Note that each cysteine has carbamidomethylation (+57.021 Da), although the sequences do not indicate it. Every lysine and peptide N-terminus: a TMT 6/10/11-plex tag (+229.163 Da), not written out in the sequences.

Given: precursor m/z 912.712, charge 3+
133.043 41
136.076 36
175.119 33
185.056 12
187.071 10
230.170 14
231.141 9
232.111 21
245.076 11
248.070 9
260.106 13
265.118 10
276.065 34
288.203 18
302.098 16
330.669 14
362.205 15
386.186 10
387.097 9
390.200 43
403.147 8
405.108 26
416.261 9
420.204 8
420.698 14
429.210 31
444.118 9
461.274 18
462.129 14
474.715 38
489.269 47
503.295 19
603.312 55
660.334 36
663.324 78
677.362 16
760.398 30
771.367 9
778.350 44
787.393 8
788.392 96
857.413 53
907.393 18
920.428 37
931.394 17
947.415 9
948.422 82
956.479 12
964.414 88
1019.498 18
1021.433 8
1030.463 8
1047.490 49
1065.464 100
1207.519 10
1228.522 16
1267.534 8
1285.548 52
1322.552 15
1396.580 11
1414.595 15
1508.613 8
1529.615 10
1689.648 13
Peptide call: CVNGQCVCDEGYTGEDCSQLR [0.99]
Modified residues: only the fixed ones
Elemental formula: C104[13C]4H171N32[15N]O42S4
Theoretical neutral mass: 2735.1247 Da
Cleavages seen: 20 of 20
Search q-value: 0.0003
Source protein: Tenascin (TNC, P24821)
Neutral mass: 2735.114 Da
Stretches of unproven order: none
Matched peaks:
133.043 41 imm C(cam)
136.076 36 imm Y
175.119 33 y1
185.056 12 unknown
187.071 10 int(EG)
230.170 14 whole tag
231.141 9 unknown
232.111 21 int(CV-CO)
245.076 11 int(DE)
248.070 9 int(CS)
260.106 13 int(CV)
265.118 10 int(YT)
276.065 34 int(CD)
288.203 18 y2
302.098 16 int(DEG)
330.669 14 unknown
362.205 15 a1
386.186 10 unknown
387.097 9 int(CDE-H2O)
390.200 43 b1
403.147 8 int(TGED)
405.108 26 int(CDE)
416.261 9 y3
420.204 8 unknown
420.698 14 unknown
429.210 31 unknown
444.118 9 unknown
461.274 18 a2
462.129 14 int(CDEG)
474.715 38 unknown
489.269 47 b2
503.295 19 y4
603.312 55 b3
660.334 36 b4
663.324 78 y5
677.362 16 unknown
760.398 30 a5
771.367 9 b5-NH3
778.350 44 y6
787.393 8 unknown
788.392 96 b5
857.413 53 unknown
907.393 18 y7
920.428 37 a6
931.394 17 b6-NH3
947.415 9 unknown
948.422 82 b6
956.479 12 unknown
964.414 88 y8
1019.498 18 a7
1021.433 8 unknown
1030.463 8 b7-NH3
1047.490 49 b7
1065.464 100 y9
1207.519 10 b8
1228.522 16 y10
1267.534 8 y11-H2O
1285.548 52 y11
1322.552 15 b9
1396.580 11 y12-H2O
1414.595 15 y12
1508.613 8 b11
1529.615 10 y13
1689.648 13 y14

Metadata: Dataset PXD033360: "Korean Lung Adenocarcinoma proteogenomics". The biological source of the sample is Homo sapiens. Conditions of this sample: material: lung tissue; clinical group: never-smoker lung adenocarcinoma without EGFR or ALK alteration; extract: tryptic peptides, high-pH reversed-phase fraction, global proteome; fraction: 6. The protease here was trypsin. Spectra were acquired by HCD fragmentation; the instrument was Q Exactive.